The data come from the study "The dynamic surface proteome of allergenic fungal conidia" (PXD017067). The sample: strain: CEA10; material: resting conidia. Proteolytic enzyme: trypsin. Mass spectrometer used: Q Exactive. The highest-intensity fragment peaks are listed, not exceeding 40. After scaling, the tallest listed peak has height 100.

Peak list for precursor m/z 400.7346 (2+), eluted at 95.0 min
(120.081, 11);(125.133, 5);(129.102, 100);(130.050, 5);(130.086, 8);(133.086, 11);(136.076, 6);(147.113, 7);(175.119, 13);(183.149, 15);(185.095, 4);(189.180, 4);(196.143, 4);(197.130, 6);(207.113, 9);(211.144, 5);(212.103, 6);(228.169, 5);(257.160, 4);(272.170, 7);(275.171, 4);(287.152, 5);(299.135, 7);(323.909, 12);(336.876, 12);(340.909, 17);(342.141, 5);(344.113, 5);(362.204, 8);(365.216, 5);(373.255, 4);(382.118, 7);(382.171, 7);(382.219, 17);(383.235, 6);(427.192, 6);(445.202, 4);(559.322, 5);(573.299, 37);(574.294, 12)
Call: KVPNSQK (90%)
PTMs: none
Formula: C34H61N11O11
Mass error: -0.7 ppm
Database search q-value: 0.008
Source protein: chitinase (AFUA_3G07160, A4D9F7)
Residues: 137-143
Fragment ions: y1-H2O (129.102), y5 (573.299), y3 (362.204), y1-NH3 (130.086), y1 (147.113), y5 2+ (287.152), b2 (228.169), b2-NH3 (211.144), y2 (275.171), y2-H2O (257.160)